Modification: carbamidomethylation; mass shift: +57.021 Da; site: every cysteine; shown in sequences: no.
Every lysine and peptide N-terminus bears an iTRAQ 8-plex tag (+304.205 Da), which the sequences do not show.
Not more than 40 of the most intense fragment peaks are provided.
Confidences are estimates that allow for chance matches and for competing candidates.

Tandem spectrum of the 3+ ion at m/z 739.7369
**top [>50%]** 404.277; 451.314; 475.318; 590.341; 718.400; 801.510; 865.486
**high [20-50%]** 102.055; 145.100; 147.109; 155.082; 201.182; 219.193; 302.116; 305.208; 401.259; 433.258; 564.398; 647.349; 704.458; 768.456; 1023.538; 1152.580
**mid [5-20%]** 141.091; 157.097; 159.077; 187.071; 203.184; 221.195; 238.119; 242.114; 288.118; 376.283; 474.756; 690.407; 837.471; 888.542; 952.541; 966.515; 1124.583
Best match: VAN(deam)GAFTGEISPGM(ox)IK
Confidence: more likely than not
Alternatives: VAN(deam)GAFTGEISP(ox)GMIK (less likely)
Source protein: Triosephosphate isomerase (TPI1, A0A452ET55); Location: 116-131; Neutral mass: 2216.189 Da
Labelled peaks (top candidate): 102.06 imm(E), 155.08 int PG, 159.08 int TG, 187.07 int AN(deam), 242.11 int SPG, 288.12 int TGE, 302.12 int PGM(ox), 305.21 whole tag, 376.28 a1, 401.26 y5-CH4SO++, 404.28 b1, 433.26 y5++, 451.31 y1, 475.32 b2, 564.40 y2, 590.34 b3, 690.41 a5, 704.46 y4-CH4SO, 718.40 b5, 768.46 y4, 801.51 y5-CH4SO, 888.54 y6-CH4SO, 952.54 y6, 966.52 b7, 1023.54 b8, 1124.58 a9, 1152.58 b9

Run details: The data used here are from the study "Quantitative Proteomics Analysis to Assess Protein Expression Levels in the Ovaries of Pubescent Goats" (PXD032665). The sample material stems from Capra hircus. Conditions of this sample: strain: Anhui white goat; material: ovary; itraq mix: prepubertal and pubertal ovaries. The peptides come from proteins digested with trypsin. Tandem mass spectra were obtained on Q Exactive HF.